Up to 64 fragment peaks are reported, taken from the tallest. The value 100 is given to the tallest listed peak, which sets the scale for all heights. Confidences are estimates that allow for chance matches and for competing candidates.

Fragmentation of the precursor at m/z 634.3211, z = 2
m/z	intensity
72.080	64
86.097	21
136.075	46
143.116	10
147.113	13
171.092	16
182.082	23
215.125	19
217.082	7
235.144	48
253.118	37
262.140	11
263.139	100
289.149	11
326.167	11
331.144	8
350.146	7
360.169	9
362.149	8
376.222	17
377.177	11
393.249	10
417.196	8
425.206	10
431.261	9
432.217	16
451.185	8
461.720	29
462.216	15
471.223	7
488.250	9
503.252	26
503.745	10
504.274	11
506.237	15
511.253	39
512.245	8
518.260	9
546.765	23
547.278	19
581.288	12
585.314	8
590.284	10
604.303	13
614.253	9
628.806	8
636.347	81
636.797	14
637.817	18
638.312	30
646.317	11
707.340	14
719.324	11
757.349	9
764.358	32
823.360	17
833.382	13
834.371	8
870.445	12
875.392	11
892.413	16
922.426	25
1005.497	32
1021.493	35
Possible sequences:
1) YVLQGPNAYDK (90%)
Mods: none; Chemical formula: C58H86N14O18; Precursor mass error: +2.5 ppm; Intensity explained: 38%; Protein match: Uncharacterized protein (MEALZ_2222, G4STF2); Organism: Methylotuvimicrobium alcaliphilum; Measured neutral mass: 1266.628 Da; Order not fixed by the main ion series: Y1-V2, P6-A8
Ions assigned: 147.11 y1 | 262.14 y2 | 425.21 y3 | 707.34 y6 | 764.36 y7 | 892.41 y8 | 1005.50 y9 | 503.25 y9++ | 263.14 b2 | 376.22 b3 | 504.27 b4 | 875.39 y8-NH3 | 235.14 a2 | 72.08 immonium V | 86.10 immonium L/I | 136.08 immonium Y

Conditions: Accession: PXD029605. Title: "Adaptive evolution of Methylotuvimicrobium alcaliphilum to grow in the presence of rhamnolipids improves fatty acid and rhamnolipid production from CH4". Taxon: Methylotuvimicrobium alcaliphilum 20Z. Conditions of this sample: material: cells; medium: Pi medium with methane. The protease here was trypsin. The measurements were made on 6550 iFunnel Q-TOF LC/MS.